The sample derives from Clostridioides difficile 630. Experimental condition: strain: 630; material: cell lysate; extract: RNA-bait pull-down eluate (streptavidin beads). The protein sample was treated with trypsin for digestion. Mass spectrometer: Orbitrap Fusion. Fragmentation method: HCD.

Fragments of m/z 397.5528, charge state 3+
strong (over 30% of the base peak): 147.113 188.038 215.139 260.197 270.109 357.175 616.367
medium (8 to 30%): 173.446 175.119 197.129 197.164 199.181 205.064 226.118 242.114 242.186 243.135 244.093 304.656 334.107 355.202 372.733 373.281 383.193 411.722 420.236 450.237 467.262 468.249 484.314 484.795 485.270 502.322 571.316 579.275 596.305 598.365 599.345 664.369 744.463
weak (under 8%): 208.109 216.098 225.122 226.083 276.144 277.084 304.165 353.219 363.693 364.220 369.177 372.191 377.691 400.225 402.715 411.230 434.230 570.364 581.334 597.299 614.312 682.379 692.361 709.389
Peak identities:
- y(1), 147.11
- y(2), 260.20
- y(3), 373.28
- y(4), 502.32
- y(5), 616.37
- y(6), 744.46
- y(6)²⁺, 372.73
- b(2), 205.06
- b(3), 334.11
- y(2)-H2O, 242.19
- y(4)-H2O, 484.31
- y(5)-NH3, 599.35
- y(6)-NH3²⁺, 364.22
- y(8)-H2O²⁺, 484.80
- b(3)-CH4SO, 270.11
- b(4)-CH4SO, 383.19
- internal-NEL, 357.18
- internal-KNE, 372.19
- internal-ELKN, 485.27
Best match: GM(+15.99)ELKNELLK (99%)
Formula: C51H91N13O17S | Monoisotopic mass: 1189.6377 Da | Precursor error: -0.9 ppm | Intensity explained: 48% | Cleavages seen: 8 of 9 | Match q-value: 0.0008 | Source protein: Threonine--tRNA ligase (thrS, Q189B8) | Location: 269-278 | Taxon: Clostridioides difficile